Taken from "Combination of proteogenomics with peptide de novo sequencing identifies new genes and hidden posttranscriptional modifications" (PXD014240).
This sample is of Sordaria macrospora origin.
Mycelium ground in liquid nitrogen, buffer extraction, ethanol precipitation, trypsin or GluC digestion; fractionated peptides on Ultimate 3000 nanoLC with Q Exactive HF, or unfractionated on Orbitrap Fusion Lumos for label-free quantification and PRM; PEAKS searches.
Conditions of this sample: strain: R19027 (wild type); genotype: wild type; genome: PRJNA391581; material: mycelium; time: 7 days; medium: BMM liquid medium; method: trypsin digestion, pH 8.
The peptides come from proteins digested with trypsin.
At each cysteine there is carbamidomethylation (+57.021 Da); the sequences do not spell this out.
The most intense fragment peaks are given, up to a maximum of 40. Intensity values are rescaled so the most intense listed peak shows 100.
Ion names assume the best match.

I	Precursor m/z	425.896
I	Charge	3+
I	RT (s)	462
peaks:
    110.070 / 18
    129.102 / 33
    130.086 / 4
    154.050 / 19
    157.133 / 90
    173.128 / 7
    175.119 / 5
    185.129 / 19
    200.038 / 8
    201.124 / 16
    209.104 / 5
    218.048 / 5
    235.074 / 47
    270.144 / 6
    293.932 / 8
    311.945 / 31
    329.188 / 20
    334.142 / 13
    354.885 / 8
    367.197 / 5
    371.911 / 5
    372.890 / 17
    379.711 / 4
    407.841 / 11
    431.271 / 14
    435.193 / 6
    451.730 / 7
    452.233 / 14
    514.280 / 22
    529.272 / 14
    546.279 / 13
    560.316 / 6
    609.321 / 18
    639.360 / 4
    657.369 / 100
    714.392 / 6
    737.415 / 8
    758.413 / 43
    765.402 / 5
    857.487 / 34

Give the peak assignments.
mz,ion
431.271,y(3) +QRK
560.316,y(4) +E
657.369,y(5) +P
329.188,y(5)²⁺
758.413,y(6) +T
379.711,y(6)²⁺
857.487,y(7) +V
546.279,y(9)²⁺ +SM[Oxidation]
185.129,b(2) +AL
129.102,y(1)-H2O
130.086,y(1)-NH3
639.360,y(5)-H2O
514.280,y(9)-CH4SO²⁺
157.133,a(2)
173.128,internal LS-CO
201.124,internal LS
235.074,internal SM[Oxidation]
334.142,internal SM[Oxidation]V
435.193,internal SM[Oxidation]VT

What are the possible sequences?
ALSM[Oxidation]VTPEQRK
Confidence: confident

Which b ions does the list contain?
b2.